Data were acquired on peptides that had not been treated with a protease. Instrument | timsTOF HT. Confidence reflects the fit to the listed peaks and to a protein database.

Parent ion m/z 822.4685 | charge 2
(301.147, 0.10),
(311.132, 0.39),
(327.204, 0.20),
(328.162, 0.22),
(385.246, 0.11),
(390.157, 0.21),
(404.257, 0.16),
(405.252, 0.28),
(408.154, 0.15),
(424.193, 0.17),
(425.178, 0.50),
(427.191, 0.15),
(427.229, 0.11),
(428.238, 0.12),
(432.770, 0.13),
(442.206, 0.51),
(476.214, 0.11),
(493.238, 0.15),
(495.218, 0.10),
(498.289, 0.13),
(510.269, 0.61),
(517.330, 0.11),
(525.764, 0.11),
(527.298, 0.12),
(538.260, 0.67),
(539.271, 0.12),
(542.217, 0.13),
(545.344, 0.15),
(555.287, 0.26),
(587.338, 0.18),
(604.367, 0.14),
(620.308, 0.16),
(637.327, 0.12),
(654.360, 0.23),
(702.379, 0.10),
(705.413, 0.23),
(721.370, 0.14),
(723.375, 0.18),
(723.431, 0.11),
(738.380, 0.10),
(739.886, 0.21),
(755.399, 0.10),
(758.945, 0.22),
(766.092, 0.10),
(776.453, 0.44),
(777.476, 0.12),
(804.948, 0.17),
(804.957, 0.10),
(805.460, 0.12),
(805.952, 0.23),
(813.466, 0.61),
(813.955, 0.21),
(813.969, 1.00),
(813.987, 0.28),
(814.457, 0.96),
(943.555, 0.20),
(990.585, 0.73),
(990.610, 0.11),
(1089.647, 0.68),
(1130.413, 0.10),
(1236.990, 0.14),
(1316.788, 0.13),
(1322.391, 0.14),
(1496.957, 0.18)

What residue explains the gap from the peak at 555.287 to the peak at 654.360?
Gap of 99.073 observed, consistent with residue mass 99.068 for valine (V).

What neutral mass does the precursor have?
1642.922 Da = 2 × (m/z − 1.00728).

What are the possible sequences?
QAQNIVTLATSIKEK [99%]

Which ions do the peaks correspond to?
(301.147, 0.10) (?),
(311.132, 0.39) (b3-NH3),
(327.204, 0.20) (int(NIV)),
(328.162, 0.22) (b3),
(385.246, 0.11) (int(VTLA)),
(390.157, 0.21) (?),
(404.257, 0.16) (y3),
(405.252, 0.28) (?),
(408.154, 0.15) (?),
(424.193, 0.17) (b4-H2O),
(425.178, 0.50) (b4-NH3),
(427.191, 0.15) (?),
(427.229, 0.11) (int(AQNI)),
(428.238, 0.12) (?),
(432.770, 0.13) (?),
(442.206, 0.51) (b4),
(476.214, 0.11) (?),
(493.238, 0.15) (?),
(495.218, 0.10) (?),
(498.289, 0.13) (?),
(510.269, 0.61) (?),
(517.330, 0.11) (y4),
(525.764, 0.11) (?),
(527.298, 0.12) (a5),
(538.260, 0.67) (b5-NH3),
(539.271, 0.12) (?),
(542.217, 0.13) (?),
(545.344, 0.15) (?),
(555.287, 0.26) (b5),
(587.338, 0.18) (y5-NH3),
(604.367, 0.14) (y5),
(620.308, 0.16) (?),
(637.327, 0.12) (b6-NH3),
(654.360, 0.23) (b6),
(702.379, 0.10) (?),
(705.413, 0.23) (y6),
(721.370, 0.14) (?),
(723.375, 0.18) (?),
(723.431, 0.11) (?),
(738.380, 0.10) (b7-NH3),
(739.886, 0.21) (?),
(755.399, 0.10) (b7),
(758.945, 0.22) (?),
(766.092, 0.10) (?),
(776.453, 0.44) (y7),
(777.476, 0.12) (?),
(804.948, 0.17) (?),
(804.957, 0.10) (?),
(805.460, 0.12) (?),
(805.952, 0.23) (?),
(813.466, 0.61) (precursor-H2O^2),
(813.955, 0.21) (precursor-NH3^2),
(813.969, 1.00) (precursor-H2O^2 13C),
(813.987, 0.28) (?),
(814.457, 0.96) (?),
(943.555, 0.20) (?),
(990.585, 0.73) (y9),
(990.610, 0.11) (?),
(1089.647, 0.68) (y10),
(1130.413, 0.10) (?),
(1236.990, 0.14) (?),
(1316.788, 0.13) (y12),
(1322.391, 0.14) (?),
(1496.957, 0.18) (?)

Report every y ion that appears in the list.
y3, y4, y5, y6, y7, y9, y10 and y12.